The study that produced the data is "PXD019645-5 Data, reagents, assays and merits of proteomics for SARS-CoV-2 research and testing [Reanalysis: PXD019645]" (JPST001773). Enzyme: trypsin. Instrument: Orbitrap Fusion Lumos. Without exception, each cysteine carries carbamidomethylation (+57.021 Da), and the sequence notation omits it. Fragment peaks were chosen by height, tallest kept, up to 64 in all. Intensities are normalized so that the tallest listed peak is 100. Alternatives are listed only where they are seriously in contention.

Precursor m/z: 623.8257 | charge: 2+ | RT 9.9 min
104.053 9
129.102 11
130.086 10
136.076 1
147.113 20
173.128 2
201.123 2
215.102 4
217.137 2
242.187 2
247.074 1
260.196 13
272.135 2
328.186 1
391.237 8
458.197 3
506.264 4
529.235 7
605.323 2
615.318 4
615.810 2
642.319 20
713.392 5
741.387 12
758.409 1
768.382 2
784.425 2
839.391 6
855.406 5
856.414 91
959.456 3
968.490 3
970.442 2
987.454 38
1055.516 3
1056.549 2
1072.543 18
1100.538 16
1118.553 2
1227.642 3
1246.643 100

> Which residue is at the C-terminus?
K (lysine).

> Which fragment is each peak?
| m/z | ion |
|---|---|
| 147.113 | y1 |
| 260.196 | y2 |
| 391.237 | y3 |
| 506.264 | y4 |
| 272.135 | b2 |
| 458.197 | b4 |
| 529.235 | b5 |
| 642.319 | b6 |
| 741.387 | b7 |
| 856.414 | b8 |
| 987.454 | b9 |
| 1100.538 | b10 |
| 129.102 | y1-H2O |
| 130.086 | y1-NH3 |
| 242.187 | y2-H2O |
| 839.391 | b8-NH3 |
| 713.392 | a7 |
| 959.456 | a9 |
| 1072.543 | a10 |
| 615.318 | p-NH3++ |
| 1246.643 | p |
| 215.102 | int(VD) |
| 247.074 | int(DM) |
| 328.186 | int(LVD) |
| 104.053 | immonium M |

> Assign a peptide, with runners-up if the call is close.
RDGEALVDMLK
Confidence: 99%

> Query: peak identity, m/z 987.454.
That peak, m/z 987.454, is b9: the first 9 residues (RDGEALVDM), charge 1+.